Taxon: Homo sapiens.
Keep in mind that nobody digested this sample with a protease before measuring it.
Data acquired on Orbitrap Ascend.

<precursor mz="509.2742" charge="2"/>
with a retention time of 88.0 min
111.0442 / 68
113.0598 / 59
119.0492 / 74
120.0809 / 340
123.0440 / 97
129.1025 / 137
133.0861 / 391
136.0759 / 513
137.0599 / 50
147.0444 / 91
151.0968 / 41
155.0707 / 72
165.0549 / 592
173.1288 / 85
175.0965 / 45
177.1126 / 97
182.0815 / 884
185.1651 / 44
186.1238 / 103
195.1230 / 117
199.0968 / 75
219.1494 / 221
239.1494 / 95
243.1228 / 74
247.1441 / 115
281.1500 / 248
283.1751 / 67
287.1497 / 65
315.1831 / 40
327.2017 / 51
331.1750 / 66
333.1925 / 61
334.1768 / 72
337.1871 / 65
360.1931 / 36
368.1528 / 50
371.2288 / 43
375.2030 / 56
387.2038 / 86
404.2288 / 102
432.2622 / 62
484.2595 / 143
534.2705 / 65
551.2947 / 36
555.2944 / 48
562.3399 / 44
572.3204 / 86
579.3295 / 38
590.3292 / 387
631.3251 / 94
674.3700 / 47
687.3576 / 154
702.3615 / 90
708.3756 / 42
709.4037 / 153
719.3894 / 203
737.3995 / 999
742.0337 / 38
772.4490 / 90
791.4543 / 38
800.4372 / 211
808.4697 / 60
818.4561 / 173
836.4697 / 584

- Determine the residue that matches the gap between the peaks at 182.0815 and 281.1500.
  The step is 99.0685; valine (V) has residue mass 99.0684 and matches it.

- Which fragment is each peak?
  182.0815 = y_1+, 281.1500 = y_2+, 186.1238 = b_2+, 333.1925 = b_3+, 404.2288 = b_4+, 590.3292 = b_6+, 737.3995 = b_7+, 836.4697 = b_8+, 315.1831 = b_3-H2O+, 387.2038 = b_4-NH3+, 572.3204 = b_6-H2O+, 719.3894 = b_7-H2O+, 818.4561 = b_8-H2O+, 709.4037 = a_7+, 808.4697 = a_8+, 219.1494 = internal VF-CO, 247.1441 = internal VF, 334.1768 = internal SVF, 120.0809 = immonium F, 136.0759 = immonium Y

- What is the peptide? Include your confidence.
  GKFASVFVY, probability 99%